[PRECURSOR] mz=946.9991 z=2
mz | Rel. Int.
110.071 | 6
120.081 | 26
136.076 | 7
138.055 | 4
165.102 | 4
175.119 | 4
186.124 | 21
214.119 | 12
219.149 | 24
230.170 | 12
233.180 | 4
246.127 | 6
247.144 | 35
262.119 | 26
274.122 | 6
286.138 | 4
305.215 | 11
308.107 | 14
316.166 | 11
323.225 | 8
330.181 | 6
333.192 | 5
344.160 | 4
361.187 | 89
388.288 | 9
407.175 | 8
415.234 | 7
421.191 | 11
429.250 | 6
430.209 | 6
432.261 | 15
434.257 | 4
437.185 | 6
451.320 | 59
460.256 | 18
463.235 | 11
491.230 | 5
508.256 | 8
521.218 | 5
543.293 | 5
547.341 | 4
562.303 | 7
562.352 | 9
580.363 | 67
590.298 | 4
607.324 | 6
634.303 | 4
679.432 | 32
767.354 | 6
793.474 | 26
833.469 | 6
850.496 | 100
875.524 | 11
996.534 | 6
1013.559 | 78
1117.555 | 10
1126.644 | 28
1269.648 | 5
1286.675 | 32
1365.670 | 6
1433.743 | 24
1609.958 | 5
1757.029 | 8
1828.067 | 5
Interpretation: VFNVFC(cam)LYGNVEK(tmtpro)
Confidence: 0.99
Chemical formula: C82[13C]7H134N18[15N]2O23S
Precursor error: +0.5 ppm
Backbone bonds with an ion: 11 of 12
Source protein: Heterogeneous nuclear ribonucleoprotein L (Hnrnpl, F1LQ48)
Position in protein: 433-445
Protein's organism: Rattus norvegicus
Annotated peaks: 120.081: immonium F; 136.076: immonium Y; 186.124: NV-CO internal; 214.119: NV internal; 219.149: a2+; 246.127: C(cam)L-CO internal; 247.144: b2+; 262.119: FN internal; 274.122: C(cam)L internal; 305.215: cleaved tag; 308.107: FC(cam) internal; 333.192: a3+; 344.160: b3-NH3+; 361.187: b3+; 407.175: VFC(cam) internal; 421.191: FC(cam)L internal; 432.261: a4+; 437.185: C(cam)LY internal; 451.320: y1+; 460.256: b4+; 508.256: FNVF internal; 521.218: NVFC(cam) internal; 562.352: y2-H2O+; 580.363: y2+; 590.298: b5-NH3+; 607.324: b5+; 679.432: y3+; 767.354: b6+; 793.474: y4+; 833.469: y5-NH3+; 850.496: y5+; 996.534: y6-NH3+; 1013.559: y6+; 1126.644: y7+; 1269.648: y8-NH3+; 1286.675: y8+; 1433.743: y9+

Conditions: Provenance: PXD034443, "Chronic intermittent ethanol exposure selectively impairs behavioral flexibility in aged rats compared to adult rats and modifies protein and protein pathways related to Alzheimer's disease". Organism: Rattus norvegicus. Recorded for this sample: material: hippocampus; time: young adult (8 weeks old at start); tmt mix: ethanol gavage and water gavage rats; fraction: 16. The peptides result from digestion with trypsin. What were the spectra measured on? Q Exactive HF.